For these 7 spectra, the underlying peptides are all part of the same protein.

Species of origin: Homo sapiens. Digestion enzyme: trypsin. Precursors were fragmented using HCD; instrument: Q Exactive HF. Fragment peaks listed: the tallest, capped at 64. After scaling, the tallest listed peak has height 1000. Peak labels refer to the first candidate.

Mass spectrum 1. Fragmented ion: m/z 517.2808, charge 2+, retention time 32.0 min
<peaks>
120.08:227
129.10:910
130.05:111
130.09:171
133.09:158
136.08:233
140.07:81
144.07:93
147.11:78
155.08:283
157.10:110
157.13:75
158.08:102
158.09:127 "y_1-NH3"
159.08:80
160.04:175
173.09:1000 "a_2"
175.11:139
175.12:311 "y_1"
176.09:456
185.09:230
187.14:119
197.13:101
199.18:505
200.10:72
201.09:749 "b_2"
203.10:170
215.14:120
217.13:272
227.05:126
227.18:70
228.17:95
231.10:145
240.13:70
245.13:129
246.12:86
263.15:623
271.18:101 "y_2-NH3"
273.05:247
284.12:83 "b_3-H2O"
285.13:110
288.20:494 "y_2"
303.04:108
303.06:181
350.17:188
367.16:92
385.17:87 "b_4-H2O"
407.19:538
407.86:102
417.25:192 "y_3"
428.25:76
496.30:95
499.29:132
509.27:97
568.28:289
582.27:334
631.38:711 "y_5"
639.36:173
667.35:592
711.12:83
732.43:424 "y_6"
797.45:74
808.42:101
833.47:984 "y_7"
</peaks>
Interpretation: AETTLTELR (99%)

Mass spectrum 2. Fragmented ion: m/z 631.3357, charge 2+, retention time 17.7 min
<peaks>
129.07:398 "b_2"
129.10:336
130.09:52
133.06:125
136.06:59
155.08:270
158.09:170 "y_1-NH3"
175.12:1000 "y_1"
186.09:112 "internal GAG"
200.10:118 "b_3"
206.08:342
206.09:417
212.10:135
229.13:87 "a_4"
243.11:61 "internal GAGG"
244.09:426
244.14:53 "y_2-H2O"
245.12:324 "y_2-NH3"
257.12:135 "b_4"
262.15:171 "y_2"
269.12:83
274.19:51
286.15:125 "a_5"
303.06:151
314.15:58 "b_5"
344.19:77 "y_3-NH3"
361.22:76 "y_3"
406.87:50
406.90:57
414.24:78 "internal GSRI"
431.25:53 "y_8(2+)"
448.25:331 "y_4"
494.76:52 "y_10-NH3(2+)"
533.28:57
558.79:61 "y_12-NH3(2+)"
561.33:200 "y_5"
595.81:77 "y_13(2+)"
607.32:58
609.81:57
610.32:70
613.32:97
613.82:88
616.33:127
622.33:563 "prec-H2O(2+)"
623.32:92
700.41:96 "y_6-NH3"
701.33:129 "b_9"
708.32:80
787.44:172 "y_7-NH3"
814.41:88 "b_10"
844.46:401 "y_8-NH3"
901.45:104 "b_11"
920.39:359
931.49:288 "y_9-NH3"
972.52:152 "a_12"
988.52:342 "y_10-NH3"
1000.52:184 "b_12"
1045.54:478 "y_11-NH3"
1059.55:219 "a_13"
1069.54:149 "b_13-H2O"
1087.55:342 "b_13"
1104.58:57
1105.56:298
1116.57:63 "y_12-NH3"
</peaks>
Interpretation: AGAGGSGSRISVSR (99%)

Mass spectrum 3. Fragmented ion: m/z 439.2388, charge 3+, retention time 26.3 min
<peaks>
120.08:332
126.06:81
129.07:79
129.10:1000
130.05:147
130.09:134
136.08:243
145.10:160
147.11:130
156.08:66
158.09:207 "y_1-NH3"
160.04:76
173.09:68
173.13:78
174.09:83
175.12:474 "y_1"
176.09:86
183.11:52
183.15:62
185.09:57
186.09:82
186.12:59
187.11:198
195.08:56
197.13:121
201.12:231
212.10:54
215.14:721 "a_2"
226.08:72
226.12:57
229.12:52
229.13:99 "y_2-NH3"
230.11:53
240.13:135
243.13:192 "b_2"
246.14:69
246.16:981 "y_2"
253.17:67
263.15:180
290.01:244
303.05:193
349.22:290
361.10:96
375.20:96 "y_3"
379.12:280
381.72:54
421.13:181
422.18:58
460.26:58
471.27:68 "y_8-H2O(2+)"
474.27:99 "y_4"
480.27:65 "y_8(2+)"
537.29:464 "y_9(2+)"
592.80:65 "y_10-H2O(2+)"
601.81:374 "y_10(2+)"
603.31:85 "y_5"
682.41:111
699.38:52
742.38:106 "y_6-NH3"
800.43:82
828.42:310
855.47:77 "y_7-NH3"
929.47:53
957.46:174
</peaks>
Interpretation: LENSLREVEAR (99%)

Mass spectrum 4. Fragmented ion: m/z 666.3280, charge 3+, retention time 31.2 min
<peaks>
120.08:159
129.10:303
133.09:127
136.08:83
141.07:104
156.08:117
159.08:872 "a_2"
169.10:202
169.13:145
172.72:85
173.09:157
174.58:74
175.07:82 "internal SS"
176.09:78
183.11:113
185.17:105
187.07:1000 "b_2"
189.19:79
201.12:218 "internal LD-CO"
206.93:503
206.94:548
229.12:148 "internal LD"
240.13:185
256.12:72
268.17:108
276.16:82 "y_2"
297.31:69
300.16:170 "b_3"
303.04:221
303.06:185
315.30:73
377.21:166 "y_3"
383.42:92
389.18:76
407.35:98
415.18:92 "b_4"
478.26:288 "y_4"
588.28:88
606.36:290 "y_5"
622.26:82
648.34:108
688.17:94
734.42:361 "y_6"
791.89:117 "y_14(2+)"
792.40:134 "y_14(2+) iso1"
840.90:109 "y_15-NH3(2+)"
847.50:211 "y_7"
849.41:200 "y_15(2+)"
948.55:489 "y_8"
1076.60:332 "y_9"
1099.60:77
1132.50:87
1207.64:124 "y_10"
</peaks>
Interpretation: DALDSSNSMQTIQKTTTR (99%)

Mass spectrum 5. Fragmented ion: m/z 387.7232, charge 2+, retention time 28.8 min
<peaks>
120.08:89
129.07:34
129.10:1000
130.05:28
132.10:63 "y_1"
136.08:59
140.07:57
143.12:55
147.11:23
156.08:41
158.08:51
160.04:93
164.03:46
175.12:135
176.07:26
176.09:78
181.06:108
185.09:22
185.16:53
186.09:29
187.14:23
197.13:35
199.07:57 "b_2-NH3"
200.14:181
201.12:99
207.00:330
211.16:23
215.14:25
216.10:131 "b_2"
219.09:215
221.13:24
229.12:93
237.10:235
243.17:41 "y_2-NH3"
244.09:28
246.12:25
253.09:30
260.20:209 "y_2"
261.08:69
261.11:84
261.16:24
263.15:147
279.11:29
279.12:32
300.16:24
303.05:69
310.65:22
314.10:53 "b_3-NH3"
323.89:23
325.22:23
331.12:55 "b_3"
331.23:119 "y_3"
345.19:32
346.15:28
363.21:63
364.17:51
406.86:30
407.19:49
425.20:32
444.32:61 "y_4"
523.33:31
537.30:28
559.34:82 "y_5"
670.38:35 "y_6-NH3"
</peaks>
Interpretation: SQDLAKI (98%)

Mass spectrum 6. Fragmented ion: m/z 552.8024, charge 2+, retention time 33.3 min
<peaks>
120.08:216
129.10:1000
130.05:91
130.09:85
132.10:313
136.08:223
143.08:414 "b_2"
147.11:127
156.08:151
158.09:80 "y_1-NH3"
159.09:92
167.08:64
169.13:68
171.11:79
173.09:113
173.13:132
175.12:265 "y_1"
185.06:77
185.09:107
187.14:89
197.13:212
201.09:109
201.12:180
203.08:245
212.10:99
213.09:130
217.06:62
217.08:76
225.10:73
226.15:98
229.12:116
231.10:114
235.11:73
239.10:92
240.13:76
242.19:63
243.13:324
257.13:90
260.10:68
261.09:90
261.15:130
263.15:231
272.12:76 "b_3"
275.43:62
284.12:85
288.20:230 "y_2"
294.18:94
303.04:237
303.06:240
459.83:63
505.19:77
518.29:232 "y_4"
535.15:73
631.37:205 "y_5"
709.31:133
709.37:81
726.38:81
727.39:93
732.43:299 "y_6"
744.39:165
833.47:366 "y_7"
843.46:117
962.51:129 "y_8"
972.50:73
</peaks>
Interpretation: AAETTLTELR (99%)

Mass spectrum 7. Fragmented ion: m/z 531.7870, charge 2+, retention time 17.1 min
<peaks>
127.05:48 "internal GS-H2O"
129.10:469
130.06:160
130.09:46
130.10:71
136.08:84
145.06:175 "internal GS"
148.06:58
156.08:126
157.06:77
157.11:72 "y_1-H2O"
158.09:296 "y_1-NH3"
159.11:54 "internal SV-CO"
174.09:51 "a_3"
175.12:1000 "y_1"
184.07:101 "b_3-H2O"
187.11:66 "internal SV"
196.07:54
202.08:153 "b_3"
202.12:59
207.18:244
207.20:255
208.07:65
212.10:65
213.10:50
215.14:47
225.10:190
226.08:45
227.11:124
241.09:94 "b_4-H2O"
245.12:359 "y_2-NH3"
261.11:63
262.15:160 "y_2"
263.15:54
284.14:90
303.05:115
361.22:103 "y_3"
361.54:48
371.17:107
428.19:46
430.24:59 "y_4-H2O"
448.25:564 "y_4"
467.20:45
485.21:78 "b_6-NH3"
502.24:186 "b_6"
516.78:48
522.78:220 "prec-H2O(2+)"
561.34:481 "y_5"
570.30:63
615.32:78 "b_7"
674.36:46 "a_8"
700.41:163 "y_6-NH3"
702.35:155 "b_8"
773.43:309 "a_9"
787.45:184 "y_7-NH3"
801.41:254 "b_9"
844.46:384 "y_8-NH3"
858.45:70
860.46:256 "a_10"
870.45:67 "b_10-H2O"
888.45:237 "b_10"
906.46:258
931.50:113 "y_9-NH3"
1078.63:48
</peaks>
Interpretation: GGSGSRISVSR (99%)

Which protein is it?
Keratin, type I cytoskeletal 18 (KRT18, P05783).

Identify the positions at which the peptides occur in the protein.
AGAGGSGSRISVSR (37-50), GGSGSRISVSR (40-50), SQDLAKI (242-248), AAETTLTELR (291-300), AETTLTELR (292-300), LENSLREVEAR (320-330), DALDSSNSMQTIQKTTTR (394-411).

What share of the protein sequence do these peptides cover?
60 out of 430 residues (14%).